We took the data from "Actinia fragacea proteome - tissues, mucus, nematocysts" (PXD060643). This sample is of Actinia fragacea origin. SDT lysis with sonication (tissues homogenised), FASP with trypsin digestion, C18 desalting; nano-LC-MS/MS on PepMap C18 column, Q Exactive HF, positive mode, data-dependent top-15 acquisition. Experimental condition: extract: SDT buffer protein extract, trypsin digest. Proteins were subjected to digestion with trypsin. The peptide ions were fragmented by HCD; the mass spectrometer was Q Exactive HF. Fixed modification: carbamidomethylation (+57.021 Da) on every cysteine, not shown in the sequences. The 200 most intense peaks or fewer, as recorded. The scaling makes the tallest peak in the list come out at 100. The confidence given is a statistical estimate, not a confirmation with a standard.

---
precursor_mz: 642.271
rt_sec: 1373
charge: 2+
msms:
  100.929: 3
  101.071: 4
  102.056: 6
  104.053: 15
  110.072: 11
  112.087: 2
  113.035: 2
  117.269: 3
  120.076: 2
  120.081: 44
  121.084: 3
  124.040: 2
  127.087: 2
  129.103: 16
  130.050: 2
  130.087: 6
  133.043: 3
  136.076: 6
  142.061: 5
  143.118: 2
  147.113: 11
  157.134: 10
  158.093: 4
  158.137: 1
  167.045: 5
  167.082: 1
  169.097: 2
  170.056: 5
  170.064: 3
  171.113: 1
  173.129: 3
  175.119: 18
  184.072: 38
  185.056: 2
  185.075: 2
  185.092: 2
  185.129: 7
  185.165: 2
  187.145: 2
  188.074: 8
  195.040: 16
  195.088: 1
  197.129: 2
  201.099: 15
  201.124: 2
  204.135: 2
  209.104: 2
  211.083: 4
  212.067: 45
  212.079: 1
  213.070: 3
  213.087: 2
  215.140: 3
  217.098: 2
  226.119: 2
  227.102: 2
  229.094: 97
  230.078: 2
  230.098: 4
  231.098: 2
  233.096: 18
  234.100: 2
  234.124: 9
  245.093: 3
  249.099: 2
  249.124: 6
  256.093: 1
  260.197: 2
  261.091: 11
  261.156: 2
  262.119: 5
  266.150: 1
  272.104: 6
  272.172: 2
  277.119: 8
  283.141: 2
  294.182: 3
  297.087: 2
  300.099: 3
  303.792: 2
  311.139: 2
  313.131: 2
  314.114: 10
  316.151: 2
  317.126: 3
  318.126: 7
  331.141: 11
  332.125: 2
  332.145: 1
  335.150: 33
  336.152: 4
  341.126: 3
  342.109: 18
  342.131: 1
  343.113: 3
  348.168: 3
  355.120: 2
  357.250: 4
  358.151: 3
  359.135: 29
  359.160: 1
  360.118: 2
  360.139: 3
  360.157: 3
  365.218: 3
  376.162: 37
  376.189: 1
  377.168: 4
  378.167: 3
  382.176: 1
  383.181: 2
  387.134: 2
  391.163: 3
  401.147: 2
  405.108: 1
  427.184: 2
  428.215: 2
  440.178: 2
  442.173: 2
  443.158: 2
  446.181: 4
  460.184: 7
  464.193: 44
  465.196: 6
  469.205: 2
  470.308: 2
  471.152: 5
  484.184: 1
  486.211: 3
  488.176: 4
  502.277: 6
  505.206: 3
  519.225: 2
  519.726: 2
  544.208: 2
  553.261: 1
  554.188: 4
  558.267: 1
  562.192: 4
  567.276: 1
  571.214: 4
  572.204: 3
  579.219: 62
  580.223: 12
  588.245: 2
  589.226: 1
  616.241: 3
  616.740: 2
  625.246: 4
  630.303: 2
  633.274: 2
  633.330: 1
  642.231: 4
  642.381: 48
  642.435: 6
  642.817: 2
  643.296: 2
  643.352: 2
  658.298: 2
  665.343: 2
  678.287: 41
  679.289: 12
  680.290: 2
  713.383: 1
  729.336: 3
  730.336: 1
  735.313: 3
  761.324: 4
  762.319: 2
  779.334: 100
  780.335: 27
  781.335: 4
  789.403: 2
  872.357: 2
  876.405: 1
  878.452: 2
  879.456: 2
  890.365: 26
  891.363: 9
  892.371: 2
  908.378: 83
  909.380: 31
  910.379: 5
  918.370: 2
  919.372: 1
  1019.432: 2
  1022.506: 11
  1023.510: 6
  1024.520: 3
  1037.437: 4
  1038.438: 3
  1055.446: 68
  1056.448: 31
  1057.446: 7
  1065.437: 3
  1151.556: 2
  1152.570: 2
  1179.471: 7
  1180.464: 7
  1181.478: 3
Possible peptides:
- NNFETVEDCR, moderate
- NNFETVDECR, very low
These differ by one swap of neighbours.
Neutral mass: 1282.527 Da
Peak assignments for the first candidate: 175.119 (y1 +R), 335.150 (y2 +C), 579.219 (y4 +ED), 678.287 (y5 +V), 779.334 (y6 +T), 908.378 (y7 +E), 1055.446 (y8 +F), 229.094 (b2 +NN), 376.162 (b3 +F), 505.206 (b4 +E), 158.093 (y1-NH3), 318.126 (y2-NH3), 562.192 (y4-NH3), 761.324 (y6-H2O), 890.365 (y7-H2O), 446.181 (y7-NH3^2), 1037.437 (y8-H2O), 519.225 (y8-H2O^2), 211.083 (b2-H2O), 212.067 (b2-NH3), 358.151 (b3-H2O), 359.135 (b3-NH3), 488.176 (b4-NH3), 588.245 (b5-H2O), 589.226 (b5-NH3), 201.099 (a2), 348.168 (a3), 173.129 (int. TV-CO), 201.124 (int. TV), 213.087 (int. ET-H2O), 231.098 (int. ET), 234.124 (int. NF-CO), 249.124 (int. FE-CO), 262.119 (int. NF), 277.119 (int. FE), 360.157 (int. FET-H2O), 378.167 (int. FET), 391.163 (int. NFE), 405.108 (int. EDC), 102.056 (E immonium), 112.087 (R-NH3 immonium), 120.081 (F immonium), 133.043 (C(cam) immonium), 121.084 (F immonium isotope), 213.070 (b2-NH3 isotope), 230.098 (b2 isotope), 336.152 (y2 isotope), 360.139 (b3-NH3 isotope), 377.168 (b3 isotope), 519.726 (y8-H2O^2 isotope), 580.223 (y4 isotope), 679.289 (y5 isotope), 680.290 (y5 2nd isotope), 780.335 (y6 isotope), 781.335 (y6 2nd isotope), 891.363 (y7-H2O isotope), 892.371 (y7-H2O 2nd isotope), 909.380 (y7 isotope), 910.379 (y7 2nd isotope), 1038.438 (y8-H2O isotope), 1056.448 (y8 isotope), 1057.446 (y8 2nd isotope)